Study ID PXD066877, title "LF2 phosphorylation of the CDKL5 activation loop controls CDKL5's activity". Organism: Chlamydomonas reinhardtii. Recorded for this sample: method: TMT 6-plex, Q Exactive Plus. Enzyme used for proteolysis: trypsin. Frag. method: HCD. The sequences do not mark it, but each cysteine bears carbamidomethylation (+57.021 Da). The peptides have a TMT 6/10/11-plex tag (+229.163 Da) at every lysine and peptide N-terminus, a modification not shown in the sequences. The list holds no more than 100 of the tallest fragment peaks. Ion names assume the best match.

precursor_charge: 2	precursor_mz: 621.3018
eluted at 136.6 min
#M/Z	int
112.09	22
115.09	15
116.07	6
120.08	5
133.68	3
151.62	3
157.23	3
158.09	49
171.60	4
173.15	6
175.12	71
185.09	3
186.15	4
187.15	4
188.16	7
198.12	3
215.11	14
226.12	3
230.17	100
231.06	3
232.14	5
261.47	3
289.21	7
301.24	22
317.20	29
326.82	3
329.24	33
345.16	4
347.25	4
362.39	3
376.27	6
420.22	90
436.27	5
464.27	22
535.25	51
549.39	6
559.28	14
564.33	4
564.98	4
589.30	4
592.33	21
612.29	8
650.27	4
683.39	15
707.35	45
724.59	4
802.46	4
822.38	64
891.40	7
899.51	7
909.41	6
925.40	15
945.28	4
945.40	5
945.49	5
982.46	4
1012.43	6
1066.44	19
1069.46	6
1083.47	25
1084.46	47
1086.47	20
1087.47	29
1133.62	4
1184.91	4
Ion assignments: tag ion 230.17, y4+ 420.22, y1+ 175.12, b5+ 822.38, y5+ 535.25, y1-NH3+ 158.09, b4+ 707.35, b1+ 317.20, b2+ 464.27, immonium R-NH3 112.09, b3+ 592.33, y8+ 925.40, y2-NH3+ 215.11, parent-H2O++ 612.29, a1+ 289.21, b6-H2O+ 891.40, b6+ 909.41, a2+ 436.27, y2+ 232.14, immonium F 120.08, a3+ 564.33, y6+ 650.27, internal-DD 231.06
First choice: SFQDDSTGR, probability 0.99
PTMs: only the fixed ones
Formula: C48[13C]4H81N14[15N]O20
Mass error: +0.3 ppm
Explained intensity: 63%
Stretches of unproven order: none